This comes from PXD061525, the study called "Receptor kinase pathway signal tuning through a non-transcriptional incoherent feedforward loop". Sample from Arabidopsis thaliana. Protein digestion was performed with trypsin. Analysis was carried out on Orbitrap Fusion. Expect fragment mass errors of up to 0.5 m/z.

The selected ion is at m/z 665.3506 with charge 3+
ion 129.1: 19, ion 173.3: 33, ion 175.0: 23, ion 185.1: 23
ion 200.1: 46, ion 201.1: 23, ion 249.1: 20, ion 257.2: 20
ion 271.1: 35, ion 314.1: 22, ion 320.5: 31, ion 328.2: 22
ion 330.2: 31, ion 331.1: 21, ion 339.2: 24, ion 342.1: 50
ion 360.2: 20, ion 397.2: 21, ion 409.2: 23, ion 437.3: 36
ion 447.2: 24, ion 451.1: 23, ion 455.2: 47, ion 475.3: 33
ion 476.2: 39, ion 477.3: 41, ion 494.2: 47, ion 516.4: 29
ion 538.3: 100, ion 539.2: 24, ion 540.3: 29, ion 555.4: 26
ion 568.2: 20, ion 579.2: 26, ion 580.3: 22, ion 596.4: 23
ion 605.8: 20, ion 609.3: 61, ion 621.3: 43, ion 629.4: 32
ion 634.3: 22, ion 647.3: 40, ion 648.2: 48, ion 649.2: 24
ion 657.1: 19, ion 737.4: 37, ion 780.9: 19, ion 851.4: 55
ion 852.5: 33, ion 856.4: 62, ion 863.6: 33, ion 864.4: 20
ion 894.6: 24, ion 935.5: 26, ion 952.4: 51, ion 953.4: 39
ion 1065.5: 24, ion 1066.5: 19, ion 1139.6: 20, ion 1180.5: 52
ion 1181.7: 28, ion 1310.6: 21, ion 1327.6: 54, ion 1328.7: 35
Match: GAAAAIIVFDITNQASFER
Match probability: 0.99
Modified residues: none; Elemental formula: C89H140N24O28; Theoretical neutral mass: 1993.0269 Da; Bonds covered: 15 of 18; Order not fixed by the main ion series: G1-A2, S16-E18
Peak identities: 175.0 [y1 +R], 538.3 [y4 +SFE], 609.3 [y5 +A], 737.4 [y6 +Q], 851.4 [y7 +N], 952.4 [y8 +T], 1065.5 [y9 +I], 1180.5 [y10 +D], 1327.6 [y11 +F], 129.1 [b2 +GA], 200.1 [b3 +A], 271.1 [b4 +A], 342.1 [b5 +A], 455.2 [b6 +I], 568.2 [b7 +I], 629.4 [b13^2+], 935.5 [y8-17], 1310.6 [y11-17], 437.3 [b6-18], 314.1 [a5], 539.2 [y4 isotope], 852.5 [y7 isotope], 953.4 [y8 isotope], 1066.5 [y9 isotope], 1181.7 [y10 isotope], 1328.7 [y11 isotope]